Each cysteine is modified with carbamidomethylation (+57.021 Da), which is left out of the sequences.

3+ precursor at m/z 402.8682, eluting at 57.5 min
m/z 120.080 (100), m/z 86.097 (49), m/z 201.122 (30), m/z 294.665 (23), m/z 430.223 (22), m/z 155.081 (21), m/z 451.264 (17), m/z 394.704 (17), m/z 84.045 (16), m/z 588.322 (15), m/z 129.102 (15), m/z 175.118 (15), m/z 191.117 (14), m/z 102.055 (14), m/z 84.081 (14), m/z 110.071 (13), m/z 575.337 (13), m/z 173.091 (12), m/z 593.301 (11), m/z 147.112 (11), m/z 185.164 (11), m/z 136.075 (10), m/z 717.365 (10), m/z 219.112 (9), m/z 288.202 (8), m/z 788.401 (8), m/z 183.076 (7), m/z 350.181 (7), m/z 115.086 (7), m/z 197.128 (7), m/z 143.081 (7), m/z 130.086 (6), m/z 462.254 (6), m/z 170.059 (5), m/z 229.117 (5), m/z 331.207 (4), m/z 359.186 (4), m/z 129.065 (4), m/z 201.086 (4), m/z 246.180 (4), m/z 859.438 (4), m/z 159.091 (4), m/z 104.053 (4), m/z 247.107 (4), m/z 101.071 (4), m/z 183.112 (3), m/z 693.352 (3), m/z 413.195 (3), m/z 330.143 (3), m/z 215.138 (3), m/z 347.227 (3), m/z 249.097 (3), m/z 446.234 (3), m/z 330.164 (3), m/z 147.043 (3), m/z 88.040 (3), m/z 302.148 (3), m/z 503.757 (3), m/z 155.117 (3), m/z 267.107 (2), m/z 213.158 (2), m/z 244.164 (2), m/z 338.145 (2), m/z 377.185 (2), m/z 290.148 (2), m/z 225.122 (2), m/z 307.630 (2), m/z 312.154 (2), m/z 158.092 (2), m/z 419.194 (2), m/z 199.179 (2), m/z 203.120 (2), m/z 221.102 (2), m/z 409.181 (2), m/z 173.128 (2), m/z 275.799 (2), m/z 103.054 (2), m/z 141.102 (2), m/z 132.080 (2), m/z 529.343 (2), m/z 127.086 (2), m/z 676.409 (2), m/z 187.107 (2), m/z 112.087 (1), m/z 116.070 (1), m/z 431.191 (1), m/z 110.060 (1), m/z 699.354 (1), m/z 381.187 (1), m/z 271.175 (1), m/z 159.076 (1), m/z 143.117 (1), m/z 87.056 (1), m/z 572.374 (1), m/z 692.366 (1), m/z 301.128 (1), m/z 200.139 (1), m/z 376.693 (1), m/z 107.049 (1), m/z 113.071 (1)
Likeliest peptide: EAFAAEHYLR
Reliability: 0.99
Calculated monoisotopic mass: 1205.5829 Da
Mass error: -0.1 ppm
Matched intensity: 62%
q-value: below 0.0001
Protein match: Coatomer subunit beta' (COPB2, A0A671Z3D3)
Precursor neutral mass: 1205.583 Da
Residues whose order the peaks leave open: E1-A2
Matched peaks:
m/z 84.045: E-H2O immonium
m/z 86.097: L/I immonium
m/z 102.055: a1
m/z 110.071: H immonium
m/z 112.087: R-NH3 immonium
m/z 115.086: AA-CO internal
m/z 120.080: F immonium
m/z 136.075: Y immonium
m/z 143.081: AA internal
m/z 158.092: y1-NH3
m/z 173.091: a2
m/z 175.118: y1
m/z 183.076: b2-H2O
m/z 191.117: AF-CO internal
m/z 201.086: b2
m/z 219.112: AF internal
m/z 249.097: EH-H2O internal
m/z 267.107: EH internal
m/z 271.175: y2-NH3
m/z 288.202: y2
m/z 290.148: AFA internal
m/z 294.665: y4^2+
m/z 301.128: HY internal
m/z 330.143: b3-H2O
m/z 338.145: AEH internal
m/z 350.181: y5-H2O^2+
m/z 359.186: y5^2+
m/z 394.704: y6^2+
m/z 409.181: AAEH internal
m/z 419.194: b4
m/z 430.223: y7^2+
m/z 451.264: y3
m/z 503.757: y8^2+
m/z 588.322: y4
m/z 699.354: y5-H2O
m/z 717.365: y5
m/z 788.401: y6
m/z 859.438: y7

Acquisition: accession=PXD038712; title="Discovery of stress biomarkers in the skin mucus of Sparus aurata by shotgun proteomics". The material is from Sparus aurata. Sample conditions: material: skin mucus; treatment: hypoxia. Digestion of the proteins employed trypsin. MS used: Q Exactive.